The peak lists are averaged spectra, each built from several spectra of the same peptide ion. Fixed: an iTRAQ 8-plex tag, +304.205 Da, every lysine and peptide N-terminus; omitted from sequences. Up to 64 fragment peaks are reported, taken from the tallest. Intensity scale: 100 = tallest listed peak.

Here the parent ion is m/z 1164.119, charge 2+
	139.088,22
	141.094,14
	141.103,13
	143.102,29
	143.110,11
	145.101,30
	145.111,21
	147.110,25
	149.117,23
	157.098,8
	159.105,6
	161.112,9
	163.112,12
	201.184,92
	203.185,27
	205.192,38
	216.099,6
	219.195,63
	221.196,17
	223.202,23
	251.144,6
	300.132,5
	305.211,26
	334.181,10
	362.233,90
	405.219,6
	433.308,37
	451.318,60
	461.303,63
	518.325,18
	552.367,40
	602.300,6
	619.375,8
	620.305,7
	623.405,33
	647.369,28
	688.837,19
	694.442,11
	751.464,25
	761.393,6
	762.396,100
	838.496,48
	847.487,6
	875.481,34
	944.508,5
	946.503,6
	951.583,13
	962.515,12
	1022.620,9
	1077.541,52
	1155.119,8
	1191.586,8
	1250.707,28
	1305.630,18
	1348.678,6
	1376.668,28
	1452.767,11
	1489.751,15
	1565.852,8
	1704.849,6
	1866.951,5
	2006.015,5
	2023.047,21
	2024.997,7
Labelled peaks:
* 157.10 = int. VG
* 216.10 = int. SGA
* 300.13 = int. GGNA
* 305.21 = whole tag
* 362.23 = b1
* 433.31 = a2
* 451.32 = y1
* 461.30 = b2
* 518.33 = b3
* 552.37 = y2
* 619.38 = a4
* 623.41 = y3
* 647.37 = b4
* 694.44 = y4
* 751.46 = y5
* 762.40 = b5
* 838.50 = y6
* 847.49 = a6
* 875.48 = b6
* 944.51 = b7-H2O
* 951.58 = y7
* 962.52 = b7
* 1022.62 = y8
* 1077.54 = b8
* 1155.12 = prec-H2O^2+
* 1191.59 = b10
* 1250.71 = y11
* 1305.63 = b11
* 1348.68 = a12
* 1376.67 = b12
* 1452.77 = y13
* 1489.75 = b13
* 1565.85 = y14
* 1704.85 = b16
* 1866.95 = y17
Likeliest peptide: GVGEDISDGGNAISGAATK
Match confidence: 99%
Theoretical neutral mass: 2326.2226 Da
Matched intensity: 60%
Backbone bonds with an ion: 17 of 18
Protein: Entericidin B (ecnB, P0ADB7)
Residues: 27-45

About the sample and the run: The sample was obtained from Escherichia coli. Dissociation method: HCD.